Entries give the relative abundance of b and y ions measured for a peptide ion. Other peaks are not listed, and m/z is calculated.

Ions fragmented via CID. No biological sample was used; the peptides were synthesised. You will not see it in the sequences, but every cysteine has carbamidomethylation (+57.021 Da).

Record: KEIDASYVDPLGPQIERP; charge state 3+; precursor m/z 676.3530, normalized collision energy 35
272.17:0.120[y2] 321.68:0.010[y5 2+] 370.21:0.380[y6 2+] 371.23:0.040[b3] 398.72:0.250[y7 2+] 401.21:0.220[y3]
453.73:0.050[b8 2+] 455.26:0.040[y8 2+] 486.26:0.040[b4] 503.79:1.000[y9 2+] 511.25:0.180[b9 2+] 514.30:0.190[y4]
557.29:0.100[b5] 559.77:0.260[b10 2+] 561.30:0.290[y10 2+] 610.84:0.160[y11 2+] 616.31:0.360[b11 2+] 642.36:0.110[y5]
644.33:0.220[b6] 644.82:0.710[b12 2+] 692.37:0.040[y12 2+] 693.35:0.050[b13 2+] 735.88:0.060[y13 2+] 739.41:0.620[y6]
757.38:0.130[b14 2+] 771.40:0.080[y14 2+] 796.43:0.610[y7] 807.39:0.240[b7] 813.92:0.350[b15 2+] 828.92:0.100[y15 2+]
878.44:0.460[b16 2+] 885.46:0.030[y16 2+] 906.46:0.300[b8] 909.52:0.100[y8] 949.98:0.070[y17 2+] 956.49:0.880[b17 2+]
1006.57:0.650[y9] 1021.48:0.610[b9] 1118.54:0.020[b10] 1121.59:0.100[y10] 1231.62:0.150[b11] 1288.64:0.150[b12]

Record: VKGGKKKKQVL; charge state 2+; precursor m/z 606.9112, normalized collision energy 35
228.17:0.060[b2] 342.21:0.010[b4] 359.23:0.020[y3] 427.80:0.090[b8 2+] 470.31:0.080[b5] 487.32:0.050[y4]
491.83:0.230[b9 2+] 493.33:0.320[y9 2+] 541.36:1.000[b10 2+] 557.38:0.200[y10 2+] 598.40:0.380[b6] 615.42:0.050[y5]
726.50:0.080[b7] 743.51:0.070[y6] 854.59:0.270[b8] 871.61:0.020[y7] 928.63:0.040[y8] 982.65:0.020[b9]
985.65:0.320[y9]

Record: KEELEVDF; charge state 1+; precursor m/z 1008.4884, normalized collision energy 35
387.19:0.030[b3] 500.27:0.070[b4] 622.31:0.010[y5] 629.31:0.230[b5] 728.38:0.760[b6] 751.35:0.020[y6]
843.41:1.000[b7] 880.39:0.020[y7]

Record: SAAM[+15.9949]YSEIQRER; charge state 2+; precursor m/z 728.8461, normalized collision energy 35
230.11:0.085[b3] 304.16:0.149[y2] 377.15:0.128[b4] 415.73:0.170[y6 2+] 459.24:0.106[y7 2+] 460.26:0.106[y3]
540.21:0.149[b5] 540.78:0.383[y8 2+] 577.27:0.043[b10 2+] 588.32:0.149[y4] 614.29:0.149[y9 2+] 627.24:0.064[b6]
641.79:0.234[b11 2+] 649.81:0.277[y10 2+] 685.33:0.234[y11 2+] 701.41:0.979[y5] 756.29:0.106[b7] 830.45:0.085[y6]
869.37:0.064[b8] 917.48:0.128[y7] 997.43:0.043[b9] 1080.54:0.064[y8] 1153.53:0.149[b10] 1282.57:1.000[b11]

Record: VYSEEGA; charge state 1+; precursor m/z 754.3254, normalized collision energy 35
263.14:0.060[b2] 276.12:0.100[y3] 350.17:0.050[b3] 405.16:0.030[y4] 479.21:0.180[b4] 492.19:0.480[y5]
608.26:1.000[b5] 655.26:0.040[y6] 665.28:0.500[b6]

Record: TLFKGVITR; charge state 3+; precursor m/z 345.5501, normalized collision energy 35
195.13:0.030[y3 2+] 215.14:0.200[b2] 276.17:0.120[y2] 323.70:0.020[b6 2+] 389.25:0.090[y3] 410.76:1.000[y7 2+]
467.30:0.210[y8 2+] 545.34:0.110[y5] 646.39:0.030[b6]